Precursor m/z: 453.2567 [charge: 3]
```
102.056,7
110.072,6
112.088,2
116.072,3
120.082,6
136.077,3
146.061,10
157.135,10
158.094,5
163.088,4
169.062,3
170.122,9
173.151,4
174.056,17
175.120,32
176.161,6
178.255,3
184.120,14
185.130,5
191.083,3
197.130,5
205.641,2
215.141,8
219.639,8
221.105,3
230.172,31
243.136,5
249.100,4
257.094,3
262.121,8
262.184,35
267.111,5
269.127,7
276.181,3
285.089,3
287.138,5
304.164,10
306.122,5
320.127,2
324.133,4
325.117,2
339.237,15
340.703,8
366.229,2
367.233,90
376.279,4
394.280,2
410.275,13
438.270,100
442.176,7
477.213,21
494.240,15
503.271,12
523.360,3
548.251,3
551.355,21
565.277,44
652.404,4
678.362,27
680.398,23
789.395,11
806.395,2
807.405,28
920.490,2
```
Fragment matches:
175.120 → y1 +R
304.164 → y2 +E
494.240 → y3 +W[Trp->Kynurenin]
565.277 → y4 +A
678.362 → y5 +L
807.405 → y6 +E
920.490 → y7 +I
367.233 → b1 +[TMT6plex]-H
184.120 → b1++
438.270 → b2 +A
219.639 → b2++
551.355 → b3 +I
276.181 → b3++
680.398 → b4 +E
340.703 → b4++
158.094 → y1-NH3
287.138 → y2-NH3
477.213 → y3-NH3
548.251 → y4-NH3
789.395 → y6-H2O
339.237 → a1
410.275 → a2
523.360 → a3
652.404 → a4
157.135 → int AI-CO
185.130 → int AI
215.141 → int IE-CO
243.136 → int IE
262.121 → int AW[Trp->Kynurenin]
320.127 → int W[Trp->Kynurenin]E
102.056 → E immonium
110.072 → H immonium
112.088 → R-NH3 immonium
230.172 → cleaved tag
Proposed sequence: [TMT6plex]-HAIELAW[Trp->Kynurenin]ER
Confidence: 90%
Formula: C58[13C]4H97N16[15N]O17
Theoretical neutral mass: 1356.7353 Da
Mass error: +9.5 ppm
Explained intensity: 77%
Bonds covered: 8 of 8
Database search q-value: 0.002
Protein match: Stage 0 sporulation protein A homolog (Dhaf_3021, B8FZY3)
Residues: 215-223
Organism: Desulfitobacterium hafniense
Order not fixed by the main ion series: none

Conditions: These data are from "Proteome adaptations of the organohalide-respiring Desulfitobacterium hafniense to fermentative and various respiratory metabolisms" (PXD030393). The sample under study is from Desulfitobacterium hafniense DCB-2. Conditions of this sample: strain: DCB-2; material: cells; extract: OFF-Gel peptide fraction; fraction: 05. The protease used was trypsin. Fragmentation: HCD; instrument: Orbitrap Fusion Lumos.